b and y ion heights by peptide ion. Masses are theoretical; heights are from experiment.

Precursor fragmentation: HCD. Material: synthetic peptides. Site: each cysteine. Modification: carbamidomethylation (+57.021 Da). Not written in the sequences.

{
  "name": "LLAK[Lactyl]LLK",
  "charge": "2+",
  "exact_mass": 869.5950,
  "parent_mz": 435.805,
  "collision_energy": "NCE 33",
  "m_z": [644.434, 757.518, 373.281, 147.113, 573.397, 498.329, 260.197, 227.175, 611.413],
  "ab": [100, 40, 23, 20, 19, 19, 18, 17, 3],
  "annotation": ["y5", "y6", "y3", "y1", "y4", "b4", "y2", "b2", "b5"]
}

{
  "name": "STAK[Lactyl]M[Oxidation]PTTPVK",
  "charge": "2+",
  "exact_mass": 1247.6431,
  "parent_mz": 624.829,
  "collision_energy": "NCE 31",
  "m_z": [642.382, 789.417, 147.113, 343.234, 189.087, 495.270, 460.240, 444.282, 989.534, 246.181, 1060.571, 704.328, 906.424, 581.313, 530.789, 260.124, 395.212, 502.242],
  "ab": [100, 51, 44, 37, 29, 22, 18, 17, 8, 7, 7, 6, 5, 3, 3, 2, 2, 1],
  "annotation": ["y6", "y7", "y1", "y3", "b2", "y8(2+)", "b4", "y4", "y8", "y2", "y9", "b6", "b8", "y10(2+)", "y9(2+)", "b3", "y7(2+)", "b9(2+)"]
}

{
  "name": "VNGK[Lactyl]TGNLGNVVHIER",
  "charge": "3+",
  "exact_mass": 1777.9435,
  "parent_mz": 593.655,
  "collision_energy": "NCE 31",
  "m_z": [554.305, 923.506, 653.373, 175.119, 654.855, 214.119, 604.331, 417.246, 304.162, 752.441, 462.257, 271.140, 372.188, 518.799, 575.820, 866.484, 1036.590, 1308.702, 783.423, 277.656, 1150.633, 457.241, 1207.654, 471.256, 327.190, 743.368, 433.746, 563.796, 754.913, 840.445, 629.325, 913.474, 376.724, 428.730, 315.166, 1027.517, 856.452, 1126.585],
  "ab": [100, 87, 82, 60, 60, 51, 38, 37, 36, 35, 34, 34, 33, 28, 25, 23, 22, 18, 17, 15, 14, 12, 12, 10, 10, 7, 7, 6, 5, 5, 4, 4, 3, 2, 2, 2, 1, 1],
  "annotation": ["y4", "y8", "y5", "y1", "y12(2+)", "b2", "y11(2+)", "y3", "y2", "y6", "y8(2+)", "b3", "b7(2+)", "y9(2+)", "y10(2+)", "y7", "y9", "y12", "y14(2+)", "y4(2+)", "y10", "b9(2+)", "y11", "b4", "y5(2+)", "b7", "y7(2+)", "b11(2+)", "y13(2+)", "y15(2+)", "b6", "b9", "y6(2+)", "b8(2+)", "b6(2+)", "b10", "b8", "b11"]
}

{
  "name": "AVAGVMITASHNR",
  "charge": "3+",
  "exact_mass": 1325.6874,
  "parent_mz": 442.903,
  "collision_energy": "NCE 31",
  "m_z": [685.338, 171.113, 175.119, 798.422, 578.798, 426.221, 929.462, 513.253, 584.290, 465.235, 343.172, 529.280, 543.280, 289.162, 399.714, 299.171, 292.649, 514.769, 242.150, 1085.552, 398.240, 576.795, 257.130, 628.332, 1028.531],
  "ab": [100, 84, 73, 45, 45, 28, 26, 23, 21, 18, 14, 13, 11, 9, 8, 8, 5, 5, 4, 2, 2, 1, 1, 1, 1],
  "annotation": ["y6", "b2", "y1", "y7", "y11(2+)", "y3", "y8", "y4", "y5", "y8(2+)", "y6(2+)", "b6", "y10(2+)", "y2", "y7(2+)", "b4", "y5(2+)", "y9(2+)", "b3", "y10", "b5", "b12(2+)", "y4(2+)", "y12(2+)", "y9"]
}

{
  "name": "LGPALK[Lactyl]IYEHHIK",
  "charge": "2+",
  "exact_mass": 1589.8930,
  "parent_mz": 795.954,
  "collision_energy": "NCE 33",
  "m_z": [1139.621, 939.505, 826.421, 710.901, 147.113, 534.315, 397.256, 339.203, 1252.705, 1323.742, 268.166, 452.287, 739.412, 260.197, 663.357],
  "ab": [100, 81, 58, 55, 54, 46, 44, 40, 40, 31, 29, 24, 21, 21, 19],
  "annotation": ["y8", "y7", "y6", "y11(2+)", "y1", "y4", "y3", "b4", "y9", "y10", "b3", "b5", "y12(2+)", "y2", "y5"]
}

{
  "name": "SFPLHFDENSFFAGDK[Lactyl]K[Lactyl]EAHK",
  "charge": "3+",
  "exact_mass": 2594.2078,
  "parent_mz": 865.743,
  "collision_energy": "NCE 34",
  "m_z": [1127.569, 1056.532, 1274.638, 684.367, 884.484, 1174.516, 1087.484, 284.172, 147.113, 1321.585, 484.251, 355.209, 528.770, 999.511, 235.108, 564.288, 844.399, 973.441, 729.372, 1075.993, 442.745, 637.822, 582.303, 332.160, 1421.706, 587.762, 1181.061, 811.894, 1468.653, 544.246, 445.245],
  "ab": [100, 100, 51, 36, 35, 34, 31, 27, 25, 25, 24, 24, 22, 22, 21, 20, 19, 14, 13, 12, 11, 11, 11, 9, 8, 8, 6, 4, 4, 4, 3],
  "annotation": ["y9", "y8", "y10", "y5", "y6", "b10", "b9", "y2", "y1", "b11", "y4", "y3", "y8(2+)", "y7", "b2", "y9(2+)", "b7", "b8", "b6", "y17(2+)", "y6(2+)", "y10(2+)", "b5", "b3", "y11", "b10(2+)", "y19(2+)", "y13(2+)", "b12", "b9(2+)", "b4"]
}

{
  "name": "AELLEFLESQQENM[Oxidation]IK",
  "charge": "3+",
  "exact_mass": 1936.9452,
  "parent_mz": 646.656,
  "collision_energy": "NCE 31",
  "m_z": [201.087, 521.275, 778.376, 314.171, 147.113, 650.318, 816.450, 260.197, 427.255, 407.232, 703.366, 993.467, 497.237, 906.435, 1122.510, 556.298, 325.663, 453.721, 1032.525, 1382.662, 1511.705],
  "ab": [100, 35, 30, 28, 27, 17, 15, 13, 13, 9, 8, 7, 7, 7, 6, 4, 3, 3, 2, 2, 1],
  "annotation": ["b2", "y4", "y6", "b3", "y1", "y5", "b7", "y2", "b4", "y3", "b6", "y8", "y8(2+)", "y7", "y9", "b5", "y5(2+)", "y7(2+)", "b9", "y11", "y12"]
}

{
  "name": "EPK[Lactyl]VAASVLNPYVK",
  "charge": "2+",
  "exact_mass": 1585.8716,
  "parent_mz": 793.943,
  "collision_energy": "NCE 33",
  "m_z": [506.297, 1061.599, 990.562, 919.525, 427.219, 620.340, 1160.667, 733.424, 541.298, 246.181, 832.493, 147.113, 1360.783, 729.422, 526.287, 967.546, 1081.589, 378.200, 597.324, 227.103],
  "ab": [100, 88, 51, 36, 29, 24, 22, 17, 16, 14, 10, 9, 4, 3, 3, 2, 2, 2, 2, 1],
  "annotation": ["y4", "y10", "y9", "y8", "b3", "y5", "y11", "y6", "b10(2+)", "y2", "y7", "y1", "y12", "y13(2+)", "b4", "b9", "b10", "b7(2+)", "b5", "b2"]
}

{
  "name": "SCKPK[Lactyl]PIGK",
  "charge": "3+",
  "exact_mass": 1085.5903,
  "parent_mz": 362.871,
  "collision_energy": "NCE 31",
  "m_z": [204.134, 414.271, 711.440, 420.271, 147.113, 356.224, 207.639, 317.218, 614.387, 307.697, 442.239, 839.535],
  "ab": [100, 53, 38, 37, 28, 20, 13, 13, 4, 1, 1, 1],
  "annotation": ["y2", "y4", "y6", "y7(2+)", "y1", "y6(2+)", "y4(2+)", "y3", "y5", "y5(2+)", "b7(2+)", "y7"]
}